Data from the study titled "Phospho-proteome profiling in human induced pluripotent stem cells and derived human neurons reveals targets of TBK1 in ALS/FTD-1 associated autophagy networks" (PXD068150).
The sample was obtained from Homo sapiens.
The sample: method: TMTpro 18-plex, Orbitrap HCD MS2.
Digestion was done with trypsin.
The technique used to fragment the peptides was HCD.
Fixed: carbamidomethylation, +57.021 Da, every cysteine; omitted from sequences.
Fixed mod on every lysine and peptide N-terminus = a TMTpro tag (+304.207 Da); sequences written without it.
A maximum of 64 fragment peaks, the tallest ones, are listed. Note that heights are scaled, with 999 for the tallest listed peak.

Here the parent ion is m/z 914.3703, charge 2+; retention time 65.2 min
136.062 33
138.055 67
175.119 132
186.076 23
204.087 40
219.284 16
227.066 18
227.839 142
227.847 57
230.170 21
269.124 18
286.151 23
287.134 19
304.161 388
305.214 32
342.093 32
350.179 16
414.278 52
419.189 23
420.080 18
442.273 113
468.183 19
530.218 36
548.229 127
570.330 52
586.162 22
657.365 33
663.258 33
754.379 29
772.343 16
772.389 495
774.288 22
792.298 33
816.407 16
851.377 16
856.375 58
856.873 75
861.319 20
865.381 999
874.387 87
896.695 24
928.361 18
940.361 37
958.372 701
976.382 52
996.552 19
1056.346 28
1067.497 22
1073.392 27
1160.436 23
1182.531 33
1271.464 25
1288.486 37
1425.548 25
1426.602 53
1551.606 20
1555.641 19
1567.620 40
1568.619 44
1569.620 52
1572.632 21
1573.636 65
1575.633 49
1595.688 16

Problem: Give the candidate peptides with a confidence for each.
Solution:
#1 HQSDPS(ph)EDEDER (99%)

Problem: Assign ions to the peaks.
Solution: {"y(1)+": 175.119, "y(2)-H2O+": 286.151, "y(2)-NH3+": 287.134, "y(2)+": 304.161, "intact tag": 305.214, "a(1)+": 414.278, "y(3)+": 419.189, "b(1)+": 442.273, "y(4)-H2O+": 530.218, "y(4)+": 548.229, "b(2)+": 570.330, "b(3)+": 657.365, "y(5)+": 663.258, "b(4)-H2O+": 754.379, "b(4)+": 772.389, "y(6)-H2O+": 774.288, "y(6)+": 792.298, "y(7)-H3PO4+": 861.319, "parent-H3PO4++": 865.381, "y(8)-H3PO4+": 958.372, "y(8)+": 1056.346, "b(7)-H3PO4+": 1067.497, "y(9)-H3PO4+": 1073.392, "y(10)-H3PO4+": 1160.436, "b(8)-H3PO4+": 1182.531, "y(11)-H3PO4+": 1288.486, "b(10)-H3PO4+": 1426.602, "b(11)-H3PO4+": 1555.641}